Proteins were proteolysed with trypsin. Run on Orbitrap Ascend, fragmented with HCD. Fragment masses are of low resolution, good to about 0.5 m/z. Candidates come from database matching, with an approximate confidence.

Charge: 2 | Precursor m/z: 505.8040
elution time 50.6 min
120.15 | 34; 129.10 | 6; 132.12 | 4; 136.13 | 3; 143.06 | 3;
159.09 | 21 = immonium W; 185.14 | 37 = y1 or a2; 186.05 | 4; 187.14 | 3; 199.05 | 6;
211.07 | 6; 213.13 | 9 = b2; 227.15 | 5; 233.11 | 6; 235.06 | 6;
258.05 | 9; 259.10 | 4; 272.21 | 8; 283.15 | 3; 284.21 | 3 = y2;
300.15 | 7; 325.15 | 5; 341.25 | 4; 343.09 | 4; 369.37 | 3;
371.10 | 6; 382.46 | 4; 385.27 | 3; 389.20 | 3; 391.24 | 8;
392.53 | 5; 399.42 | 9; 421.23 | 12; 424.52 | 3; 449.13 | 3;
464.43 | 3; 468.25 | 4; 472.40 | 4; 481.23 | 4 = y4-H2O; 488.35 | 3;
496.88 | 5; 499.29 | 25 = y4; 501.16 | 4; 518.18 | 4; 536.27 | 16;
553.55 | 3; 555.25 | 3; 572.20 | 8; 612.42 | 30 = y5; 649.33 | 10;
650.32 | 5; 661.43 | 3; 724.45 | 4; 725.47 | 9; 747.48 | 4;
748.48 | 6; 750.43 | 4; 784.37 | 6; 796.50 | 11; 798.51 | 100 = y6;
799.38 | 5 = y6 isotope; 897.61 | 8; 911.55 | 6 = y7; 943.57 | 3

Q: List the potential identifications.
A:
#1 VIWLQSVR(+10): 99%

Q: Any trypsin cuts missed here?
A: No, none.

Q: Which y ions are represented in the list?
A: y2, y4, y5, y6 and y7.

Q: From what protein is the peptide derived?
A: Chaperone Ric-8A (RIC8A, Q9NPQ8), residues 64 to 71.